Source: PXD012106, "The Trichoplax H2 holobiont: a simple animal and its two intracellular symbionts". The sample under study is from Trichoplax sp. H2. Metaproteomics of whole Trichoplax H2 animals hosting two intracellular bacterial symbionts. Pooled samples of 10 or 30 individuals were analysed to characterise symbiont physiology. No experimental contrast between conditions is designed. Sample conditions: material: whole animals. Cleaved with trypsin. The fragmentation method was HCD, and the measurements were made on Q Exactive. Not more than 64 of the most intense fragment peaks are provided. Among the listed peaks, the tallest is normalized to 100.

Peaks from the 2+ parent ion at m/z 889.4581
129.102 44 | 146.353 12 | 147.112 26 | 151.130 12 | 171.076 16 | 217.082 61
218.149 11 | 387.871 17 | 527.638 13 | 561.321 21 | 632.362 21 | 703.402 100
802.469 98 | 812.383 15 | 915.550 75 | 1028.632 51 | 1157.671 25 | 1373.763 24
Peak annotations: 703.402: y7, 802.469: y8, 915.550: y9, 217.082: b2, 1028.632: y10, 129.102: y1-H2O, 147.112: y1, 1157.671: y11, 1373.763: y13, 632.362: y6, 561.321: y5, 218.149: y2
Likeliest peptide: TDSTSEELLVAATEIAK - 99%
Molecular formula: C75H128N18O31
Mass error: +1.3 ppm
Explained intensity: 87%
Bond coverage: 11 of 16
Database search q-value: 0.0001
Protein match: FERM domain-containing protein (TRIADDRAFT_19795, B3RHY4)